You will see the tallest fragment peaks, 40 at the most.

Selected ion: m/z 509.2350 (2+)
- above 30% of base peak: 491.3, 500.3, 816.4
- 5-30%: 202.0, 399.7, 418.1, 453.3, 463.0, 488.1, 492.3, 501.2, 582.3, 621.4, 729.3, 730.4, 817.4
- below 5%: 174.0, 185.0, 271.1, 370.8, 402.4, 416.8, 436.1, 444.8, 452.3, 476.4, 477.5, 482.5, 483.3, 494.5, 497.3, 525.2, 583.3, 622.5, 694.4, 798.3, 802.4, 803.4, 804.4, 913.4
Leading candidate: NSSFGSSGFK
P(correct): 99%
Chemical formula: C44H64N12O16
Monoisotopic mass: 1016.4563 Da
Precursor neutral mass: 1016.455 Da
Order taken from the database: S6-K10
Fragment matches:
174.0 → a2
185.0 → b2-NH3
202.0 → b2
271.1 → b3-H2O
399.7 → y8-H2O++
418.1 → b4-H2O
436.1 → b4
452.3 → y9++
500.3 → p-H2O++
525.2 → y5
582.3 → y6
583.3 → y6 iso1
729.3 → y7
730.4 → y7 iso1
798.3 → y8-H2O
816.4 → y8
817.4 → y8 iso1

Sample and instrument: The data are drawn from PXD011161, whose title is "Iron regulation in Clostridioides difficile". The sample was taken from Clostridioides difficile 050-P50-2011. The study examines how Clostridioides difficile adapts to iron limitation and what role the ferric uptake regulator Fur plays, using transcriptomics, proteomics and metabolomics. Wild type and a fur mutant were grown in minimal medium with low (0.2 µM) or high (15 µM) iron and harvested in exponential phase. Experimental condition: material: cells (cytoplasmic proteome); genotype: wild type; treatment: low iron; dose: 0.2 µM iron; time: exponential growth phase; medium: Clostridium difficile minimal medium (CDMM). Proteolysis was carried out with trypsin. Instrument: LTQ Orbitrap Elite; fragmentation: CID. Expect fragment mass errors of up to 0.5 m/z.